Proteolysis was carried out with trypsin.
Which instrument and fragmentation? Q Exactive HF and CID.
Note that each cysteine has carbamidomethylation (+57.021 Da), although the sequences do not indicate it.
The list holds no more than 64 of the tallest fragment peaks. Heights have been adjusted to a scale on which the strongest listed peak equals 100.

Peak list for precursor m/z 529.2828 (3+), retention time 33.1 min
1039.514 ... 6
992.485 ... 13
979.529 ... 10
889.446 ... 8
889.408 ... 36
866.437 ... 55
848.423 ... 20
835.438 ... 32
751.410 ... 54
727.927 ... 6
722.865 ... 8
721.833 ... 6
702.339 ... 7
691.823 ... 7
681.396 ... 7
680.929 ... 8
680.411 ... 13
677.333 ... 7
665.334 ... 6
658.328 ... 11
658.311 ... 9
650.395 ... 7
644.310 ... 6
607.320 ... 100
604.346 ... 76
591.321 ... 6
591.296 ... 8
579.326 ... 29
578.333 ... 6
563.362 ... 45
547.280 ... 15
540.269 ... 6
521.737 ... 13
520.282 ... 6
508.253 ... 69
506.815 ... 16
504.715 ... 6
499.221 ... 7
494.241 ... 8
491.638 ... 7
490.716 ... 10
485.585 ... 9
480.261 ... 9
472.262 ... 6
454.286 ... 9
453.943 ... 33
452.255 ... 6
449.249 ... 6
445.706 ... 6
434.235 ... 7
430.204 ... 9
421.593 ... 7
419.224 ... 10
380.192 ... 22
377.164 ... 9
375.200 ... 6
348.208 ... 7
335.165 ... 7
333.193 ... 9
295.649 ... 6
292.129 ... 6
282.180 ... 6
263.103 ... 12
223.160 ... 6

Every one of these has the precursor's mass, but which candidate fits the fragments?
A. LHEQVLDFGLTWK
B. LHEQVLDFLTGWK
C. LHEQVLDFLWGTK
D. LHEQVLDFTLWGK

LHEQVLDFGLTWK, option A. Matching the b and y ions to the spectrum gives 11 for A, 9 for B, 8 for C and 8 for D.

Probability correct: 99%
Fragment matches: 263.103 is DF internal | 295.649 is b5-NH3^2 | 333.193 is y2 | 380.192 is b3 | 434.235 is y3 | 508.253 is b4 | 579.326 is a5 | 604.346 is y5 | 607.320 is b5 | 751.410 is y6 | 835.438 is b7 | 848.423 is y7-H2O | 866.437 is y7 | 979.529 is y8 | 1039.514 is b9